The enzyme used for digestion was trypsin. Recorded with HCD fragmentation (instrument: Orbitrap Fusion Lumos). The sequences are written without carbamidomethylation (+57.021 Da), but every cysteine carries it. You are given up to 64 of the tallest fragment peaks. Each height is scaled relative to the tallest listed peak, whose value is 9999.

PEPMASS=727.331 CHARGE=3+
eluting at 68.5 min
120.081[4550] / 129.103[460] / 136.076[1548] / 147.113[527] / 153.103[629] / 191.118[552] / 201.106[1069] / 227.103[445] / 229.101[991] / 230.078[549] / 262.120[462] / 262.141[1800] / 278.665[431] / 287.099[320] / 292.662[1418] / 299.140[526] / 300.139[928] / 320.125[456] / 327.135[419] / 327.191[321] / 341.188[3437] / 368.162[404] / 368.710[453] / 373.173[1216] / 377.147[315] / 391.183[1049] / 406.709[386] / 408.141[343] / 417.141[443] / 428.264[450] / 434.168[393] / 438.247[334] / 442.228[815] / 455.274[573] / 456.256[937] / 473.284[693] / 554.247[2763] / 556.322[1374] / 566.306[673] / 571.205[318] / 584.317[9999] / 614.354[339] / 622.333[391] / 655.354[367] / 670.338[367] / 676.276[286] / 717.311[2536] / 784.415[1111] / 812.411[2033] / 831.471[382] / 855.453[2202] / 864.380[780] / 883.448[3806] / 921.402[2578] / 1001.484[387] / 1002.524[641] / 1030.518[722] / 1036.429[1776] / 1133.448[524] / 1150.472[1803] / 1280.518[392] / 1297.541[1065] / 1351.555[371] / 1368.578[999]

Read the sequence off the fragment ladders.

With a charge of 3+, the precursor at m/z 727.331 amounts to 2178.971 Da as a neutral molecule.

y ladder from the C-terminus, baseline water + proton = 19.018:
y1 147.113: +128.095 = K
y2 262.141: +115.028 = D
y3 391.183: +129.042 = E
y4 554.247: +163.064 = Y
y5 717.311: +163.064 = Y
y6 864.380: +147.069 = F
y7 921.402: +57.022 = G
y8 1036.429: +115.027 = D
y9 1150.472: +114.043 = N
y10 1297.541: +147.069 = F
y11 1368.578: +71.037 = A
Delta (MH+ - last y): 811.40 = an open gap

The b ions, taken from the N-terminus, build up from a proton (1.007):
b? 456.256: +455.249 = an open gap
b? 584.317: +128.061 = Q
b? 812.411: +228.094 = a gap that may be D + L/I, or E + V, or M + P, or N + N (this step gives no order)
b? 883.448: +71.037 = A
b? 1030.518: +147.070 = F

That gives <455.249>Q<228.094>AFNDGFYYEDK; these steps do not settle the rest.

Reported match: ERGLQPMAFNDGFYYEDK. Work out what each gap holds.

Gap 455.249 -> ERGL (455.249)
Gap 228.094 -> PM (228.093)
Peptide mass: 2178.968 Da (calculated).

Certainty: almost certain, 99%
Ion assignments: imm. F = 120.081, y1-H2O = 129.103, imm. Y = 136.076, y1 = 147.113, internal PM-CO = 201.106, internal PM = 229.101, internal ND = 230.078, internal FN = 262.120, y2 = 262.141, internal NDG = 287.099, b5++ = 292.662, internal YY-CO = 299.140, internal PMA = 300.139, internal DGF = 320.125, internal YY = 327.135, b6++ = 341.188, internal GFY = 368.162, y3-H2O = 373.173, internal FND = 377.147, y3 = 391.183, b7++ = 406.709, internal YED = 408.141, a4 = 428.264, internal FNDG = 434.168, b4-H2O = 438.247, b8++ = 442.228, internal RGLQ = 455.274, b4 = 456.256, y4 = 554.247, a5 = 556.322, b5-H2O = 566.306, internal YYED = 571.205, b5 = 584.317, y11-NH3++ = 676.276, y5 = 717.311, a7 = 784.415, b7 = 812.411, a8 = 855.453, y6 = 864.380, b8 = 883.448, y7 = 921.402, a9 = 1002.524, b9 = 1030.518, y8 = 1036.429, y9-NH3 = 1133.448, y9 = 1150.472, y10-NH3 = 1280.518, y10 = 1297.541, y11-NH3 = 1351.555, y11 = 1368.578